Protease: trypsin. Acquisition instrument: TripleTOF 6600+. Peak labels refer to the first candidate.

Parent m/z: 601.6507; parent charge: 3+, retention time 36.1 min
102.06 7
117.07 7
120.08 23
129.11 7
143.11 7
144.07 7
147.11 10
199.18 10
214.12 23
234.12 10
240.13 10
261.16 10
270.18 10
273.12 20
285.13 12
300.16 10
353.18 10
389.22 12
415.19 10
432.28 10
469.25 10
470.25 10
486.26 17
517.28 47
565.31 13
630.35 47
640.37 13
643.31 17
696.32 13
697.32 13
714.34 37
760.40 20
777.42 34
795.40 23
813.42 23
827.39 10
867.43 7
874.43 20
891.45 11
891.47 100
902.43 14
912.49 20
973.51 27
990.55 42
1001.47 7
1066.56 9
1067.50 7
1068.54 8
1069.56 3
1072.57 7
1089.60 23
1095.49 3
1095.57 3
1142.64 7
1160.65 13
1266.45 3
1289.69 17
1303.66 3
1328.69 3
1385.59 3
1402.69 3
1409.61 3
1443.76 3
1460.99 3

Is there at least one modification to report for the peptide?
The answer is no.

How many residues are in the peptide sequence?
It contains 17 residues.

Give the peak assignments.
immonium E	102.06
immonium F	120.08
y_1	147.11
y_2	261.16
b_3	273.12
int(AVE)	300.16
y_3	389.22
b_5	415.19
y_4	517.28
y_5	630.35
b_7	643.31
b_8-18	696.32
b_8-17	697.32
b_8	714.34
y_6-17	760.40
y_6	777.42
b_9-18	795.40
b_9	813.42
y_7-17	874.43
y_7	891.47
b_10	912.49
y_8-17	973.51
y_8	990.55
y_9-17	1072.57
y_9	1089.60
y_10	1160.65
y_11	1289.69

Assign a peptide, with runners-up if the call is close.
1) GSQAAVEAVVNFLQQNK: near certain, 99%

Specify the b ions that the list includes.
b3, b5, b7, b8, b9 and b10.

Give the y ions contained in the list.
y1, y2, y3, y4, y5, y6, y7, y8, y9, y10 and y11.